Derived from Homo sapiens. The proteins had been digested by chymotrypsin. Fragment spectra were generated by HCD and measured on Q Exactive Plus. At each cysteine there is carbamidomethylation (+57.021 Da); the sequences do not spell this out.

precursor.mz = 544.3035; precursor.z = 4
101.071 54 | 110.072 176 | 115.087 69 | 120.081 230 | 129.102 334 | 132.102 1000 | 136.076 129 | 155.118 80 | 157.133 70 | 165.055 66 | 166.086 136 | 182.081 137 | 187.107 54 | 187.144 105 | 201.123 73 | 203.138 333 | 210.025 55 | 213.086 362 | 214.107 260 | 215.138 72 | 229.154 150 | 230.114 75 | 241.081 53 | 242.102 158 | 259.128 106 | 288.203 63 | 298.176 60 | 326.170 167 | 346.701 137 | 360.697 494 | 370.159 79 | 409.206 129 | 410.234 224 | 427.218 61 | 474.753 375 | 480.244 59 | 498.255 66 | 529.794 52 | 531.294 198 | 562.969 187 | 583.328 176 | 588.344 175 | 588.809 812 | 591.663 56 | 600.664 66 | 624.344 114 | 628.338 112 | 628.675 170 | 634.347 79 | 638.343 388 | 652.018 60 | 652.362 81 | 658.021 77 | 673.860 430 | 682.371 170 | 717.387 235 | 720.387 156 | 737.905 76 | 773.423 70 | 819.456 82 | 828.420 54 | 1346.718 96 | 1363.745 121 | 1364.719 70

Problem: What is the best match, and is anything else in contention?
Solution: ARQQVHVELDVAKPDLTAAL
Certainty: high

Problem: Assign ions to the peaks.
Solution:
ion	m/z
y1	132.102
y2	203.138
b5	583.328
b6	720.387
b6^2	360.697
b7	819.456
b7^2	410.234
b8^2	474.753
b9^2	531.294
b10^2	588.809
b11^2	638.343
b12	1346.718
b12^2	673.860
b13^2	737.905
b15^3	562.969
b16^3	600.664
b17^3	634.347
b18^3	658.021
y7-H2O	682.371
internal LT-CO	187.144
internal PD	213.086
internal LT	215.138
internal PDL	326.170
internal PDLT	427.218
internal PDLTA	498.255
Q immonium	101.071
H immonium	110.072